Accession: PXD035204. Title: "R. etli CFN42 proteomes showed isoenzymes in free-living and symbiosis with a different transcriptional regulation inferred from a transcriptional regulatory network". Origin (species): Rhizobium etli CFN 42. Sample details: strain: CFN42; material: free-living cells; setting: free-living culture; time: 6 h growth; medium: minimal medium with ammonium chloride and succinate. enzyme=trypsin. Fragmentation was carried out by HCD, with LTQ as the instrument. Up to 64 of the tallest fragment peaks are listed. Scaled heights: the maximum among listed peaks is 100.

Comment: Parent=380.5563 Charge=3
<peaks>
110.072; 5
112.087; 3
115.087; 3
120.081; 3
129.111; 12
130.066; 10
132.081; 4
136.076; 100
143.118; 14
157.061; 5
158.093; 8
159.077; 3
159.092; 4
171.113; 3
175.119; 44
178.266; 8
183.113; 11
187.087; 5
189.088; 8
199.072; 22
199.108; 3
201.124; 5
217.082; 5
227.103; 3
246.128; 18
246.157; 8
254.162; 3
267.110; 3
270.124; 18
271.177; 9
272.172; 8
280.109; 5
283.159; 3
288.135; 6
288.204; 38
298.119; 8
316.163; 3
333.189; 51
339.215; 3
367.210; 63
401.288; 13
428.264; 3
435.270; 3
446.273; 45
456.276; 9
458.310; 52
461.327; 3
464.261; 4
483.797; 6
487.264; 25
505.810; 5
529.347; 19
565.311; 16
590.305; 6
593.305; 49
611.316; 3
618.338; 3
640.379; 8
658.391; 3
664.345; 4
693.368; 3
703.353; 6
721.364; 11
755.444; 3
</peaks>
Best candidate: EVRPEAGLLR
Match probability: 99%
Modifications: none
Precursor mass error: +1.1 ppm
Protein: 3-isopropylmalate dehydrogenase (leuB, Q2K2V0)
Residues: 86-95
Organism: Rhizobium etli
Neutral mass: 1138.647 Da
Residues the ladder does not order: none
Explained peaks:
m/z 112.087: R-17 immonium
m/z 143.118: internal GL-28
m/z 158.093: y1-17
m/z 171.113: internal GL
m/z 175.119: y1
m/z 199.108: internal PE-28
m/z 201.124: a2
m/z 227.103: internal PE
m/z 254.162: internal RP
m/z 271.177: y2-17
m/z 288.204: y2
m/z 367.210: b3-18
m/z 401.288: y3
m/z 456.276: y8(2+)
m/z 458.310: y4
m/z 464.261: b4-18
m/z 505.810: y9(2+)
m/z 529.347: y5
m/z 593.305: b5-18
m/z 611.316: b5
m/z 640.379: y6-18
m/z 658.391: y6
m/z 664.345: b6-18
m/z 721.364: b7-18
m/z 755.444: y7